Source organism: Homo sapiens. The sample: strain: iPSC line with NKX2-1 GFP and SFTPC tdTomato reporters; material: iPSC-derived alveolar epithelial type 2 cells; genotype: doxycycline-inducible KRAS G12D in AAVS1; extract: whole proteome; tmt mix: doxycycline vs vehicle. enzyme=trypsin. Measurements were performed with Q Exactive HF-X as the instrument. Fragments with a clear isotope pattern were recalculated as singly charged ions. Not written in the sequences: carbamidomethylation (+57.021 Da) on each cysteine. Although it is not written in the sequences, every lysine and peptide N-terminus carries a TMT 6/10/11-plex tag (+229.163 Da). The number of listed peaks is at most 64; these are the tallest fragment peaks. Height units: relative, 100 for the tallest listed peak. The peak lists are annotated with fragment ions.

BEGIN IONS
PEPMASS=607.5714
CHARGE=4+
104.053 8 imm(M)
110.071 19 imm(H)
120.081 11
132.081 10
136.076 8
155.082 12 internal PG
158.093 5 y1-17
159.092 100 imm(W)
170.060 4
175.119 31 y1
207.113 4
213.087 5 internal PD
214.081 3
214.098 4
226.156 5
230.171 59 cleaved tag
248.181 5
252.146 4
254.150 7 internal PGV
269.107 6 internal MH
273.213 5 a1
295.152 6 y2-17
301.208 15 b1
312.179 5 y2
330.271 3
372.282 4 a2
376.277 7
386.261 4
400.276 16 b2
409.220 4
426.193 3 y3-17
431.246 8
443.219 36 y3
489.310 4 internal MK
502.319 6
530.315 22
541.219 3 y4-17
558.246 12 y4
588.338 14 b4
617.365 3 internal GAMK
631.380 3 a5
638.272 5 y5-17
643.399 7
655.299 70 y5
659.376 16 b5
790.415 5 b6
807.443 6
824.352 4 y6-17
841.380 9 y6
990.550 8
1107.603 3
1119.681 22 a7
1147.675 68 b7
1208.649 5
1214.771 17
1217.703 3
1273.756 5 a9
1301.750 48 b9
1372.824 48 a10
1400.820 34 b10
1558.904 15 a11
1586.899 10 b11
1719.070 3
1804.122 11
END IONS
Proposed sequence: AVMGAMKPGVWWPDMHR - 0.99
Formula: C105[13C]8H173N27[15N]2O24S3 | Theoretical neutral mass: 2426.2579 Da | Explained intensity: 81% | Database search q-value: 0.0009 | Source protein: Xaa-Pro dipeptidase (PEPD, P12955) | Residues: 315-331 | Neutral mass: 2426.256 Da | Residues whose order the peaks leave open: M3-G4, P8-G9